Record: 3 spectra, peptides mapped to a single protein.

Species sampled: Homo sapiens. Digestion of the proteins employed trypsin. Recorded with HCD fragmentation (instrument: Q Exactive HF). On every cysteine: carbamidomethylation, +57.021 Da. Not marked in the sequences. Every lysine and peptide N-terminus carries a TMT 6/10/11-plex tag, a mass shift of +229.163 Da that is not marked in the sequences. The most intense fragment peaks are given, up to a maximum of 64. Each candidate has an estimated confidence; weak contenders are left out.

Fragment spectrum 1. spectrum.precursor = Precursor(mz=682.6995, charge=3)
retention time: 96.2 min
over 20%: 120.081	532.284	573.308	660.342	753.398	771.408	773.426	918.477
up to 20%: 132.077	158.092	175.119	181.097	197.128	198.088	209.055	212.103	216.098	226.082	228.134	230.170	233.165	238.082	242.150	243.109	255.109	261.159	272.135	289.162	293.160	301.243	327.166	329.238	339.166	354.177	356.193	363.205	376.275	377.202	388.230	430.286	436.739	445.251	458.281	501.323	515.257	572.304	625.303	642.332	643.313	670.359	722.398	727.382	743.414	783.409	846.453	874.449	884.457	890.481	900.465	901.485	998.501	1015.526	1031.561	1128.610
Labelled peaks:
  573.308 b3
  120.081 immonium F
  753.398 b5-H2O
  771.408 b5
  660.342 y6
  532.284 y5
  918.477 b6
  773.426 y7
  230.170 cleaved tag
  890.481 a6
  175.119 y1
  458.281 b2
  272.135 y2-NH3
  1015.526 y9
  445.251 y4
  643.313 y6-NH3
  329.238 b1
  743.414 a5
  243.109 int. NQ
  901.485 y8
  301.243 a1
  289.162 y2
  642.332 y6-H2O
  884.457 y8-NH3
  670.359 b4
  158.092 y1-NH3
  900.465 b6-H2O
  233.165 int. FL-CO
  1031.561 b7
  998.501 y9-NH3
  356.193 int. LNQ
  228.134 int. LN
  430.286 a2
  242.150 int. QL
  198.088 int. QS-H2O
  515.257 y5-NH3
  261.159 int. FL
  1128.610 y10
  216.098 int. QS
  388.230 y3
ID: VEDPTFLNQLQSGVNR - confident

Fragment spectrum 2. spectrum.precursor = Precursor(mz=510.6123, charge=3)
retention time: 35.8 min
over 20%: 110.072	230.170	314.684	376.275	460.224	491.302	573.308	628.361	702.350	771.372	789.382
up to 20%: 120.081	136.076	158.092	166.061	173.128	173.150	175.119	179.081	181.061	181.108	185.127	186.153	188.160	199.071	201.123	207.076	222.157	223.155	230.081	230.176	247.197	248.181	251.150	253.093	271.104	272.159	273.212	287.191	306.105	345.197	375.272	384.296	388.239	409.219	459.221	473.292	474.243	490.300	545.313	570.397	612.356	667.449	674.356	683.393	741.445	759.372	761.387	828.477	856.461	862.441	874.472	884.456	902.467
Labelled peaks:
  110.072 immonium H
  460.224 b2
  491.302 y2
  376.275 y1
  702.350 b4
  230.170 cleaved tag
  789.382 b5
  573.308 b3
  771.372 b5-H2O
  314.684 y3++
  628.361 y3
  761.387 a5
  674.356 a4
  345.197 b1
  253.093 int. HD
  874.472 a6
  902.467 b6
  545.313 a3
  884.456 b6-H2O
  251.150 int. LH
  173.128 int. SL-CO
  828.477 y5
  201.123 int. SL
  741.445 y4
  473.292 y2-H2O
  223.155 int. LH-CO
ID: DDIESLHDK - confident

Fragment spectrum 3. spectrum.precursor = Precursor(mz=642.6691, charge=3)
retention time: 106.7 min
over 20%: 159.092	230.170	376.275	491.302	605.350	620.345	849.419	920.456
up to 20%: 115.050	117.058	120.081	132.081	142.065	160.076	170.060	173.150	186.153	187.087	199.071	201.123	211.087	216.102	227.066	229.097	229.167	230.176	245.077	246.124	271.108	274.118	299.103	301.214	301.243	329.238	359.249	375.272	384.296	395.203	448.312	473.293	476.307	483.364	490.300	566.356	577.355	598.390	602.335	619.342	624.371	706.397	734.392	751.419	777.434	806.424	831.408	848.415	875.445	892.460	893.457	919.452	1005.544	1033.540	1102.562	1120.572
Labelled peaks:
  849.419 b5
  159.092 immonium W
  376.275 y1
  920.456 b6
  230.170 cleaved tag
  620.345 y3
  491.302 y2
  605.350 b3
  329.238 b1
  476.307 b2
  734.392 b4
  246.124 int. SW-CO
  893.457 y5
  806.424 y4
  301.243 a1
  1102.562 b8-H2O
  602.335 y3-H2O
  120.081 immonium F
  274.118 int. SW
  892.460 a6
  1033.540 b7
  577.355 a3
  227.066 int. ED-H2O
  831.408 b5-H2O
  706.397 a4
  245.077 int. ED
  1005.544 a7
  1120.572 b8
  448.312 a2
  473.293 y2-H2O
  201.123 int. LS
  359.249 y1-NH3
  875.445 y5-H2O
  395.203 y4-NH3++
ID: VFEEDALSWEDK - confident

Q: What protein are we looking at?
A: Cytoplasmic dynein 1 heavy chain 1 (DYNC1H1, Q14204).